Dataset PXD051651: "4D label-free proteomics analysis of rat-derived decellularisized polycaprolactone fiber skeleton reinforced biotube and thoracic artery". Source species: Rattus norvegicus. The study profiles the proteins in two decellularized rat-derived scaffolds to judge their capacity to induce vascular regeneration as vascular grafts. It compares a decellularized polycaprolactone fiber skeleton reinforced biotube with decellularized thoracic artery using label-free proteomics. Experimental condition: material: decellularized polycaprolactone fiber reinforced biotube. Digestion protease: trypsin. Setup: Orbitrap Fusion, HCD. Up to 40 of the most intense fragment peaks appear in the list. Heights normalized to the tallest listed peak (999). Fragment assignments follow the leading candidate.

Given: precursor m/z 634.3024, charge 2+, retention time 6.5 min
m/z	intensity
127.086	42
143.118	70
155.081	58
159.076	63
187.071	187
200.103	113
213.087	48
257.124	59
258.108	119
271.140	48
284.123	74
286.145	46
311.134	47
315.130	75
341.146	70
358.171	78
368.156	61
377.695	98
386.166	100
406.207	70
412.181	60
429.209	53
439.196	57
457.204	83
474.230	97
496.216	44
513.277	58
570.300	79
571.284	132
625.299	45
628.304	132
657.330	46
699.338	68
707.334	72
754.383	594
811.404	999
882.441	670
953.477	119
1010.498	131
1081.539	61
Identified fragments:
127.086  int GP-CO
155.081  int GP
159.076  a2
187.071  b2
200.103  int AGA
257.124  int GAAG
258.108  b3
271.140  y2-NH3
315.130  b4
358.171  a5
368.156  b5-H2O
377.695  y8++
386.166  b5
406.207  y9++
429.209  a6
439.196  b6-H2O
457.204  b6
496.216  b7-H2O
513.277  y5
570.300  y6
625.299  p-H2O++
657.330  y7
754.383  y8
811.404  y9
882.441  y10
953.477  y11
1010.498  y12
1081.539  y13
Proposed peptide: GEAGAAGPSGPAGP(+15.99)R
Estimated confidence: low
Could also be: GEAGAAGPSGP(+15.99)AGPR - very low
Positional isomers that this scan does not fully resolve.
Measured neutral mass: 1266.590 Da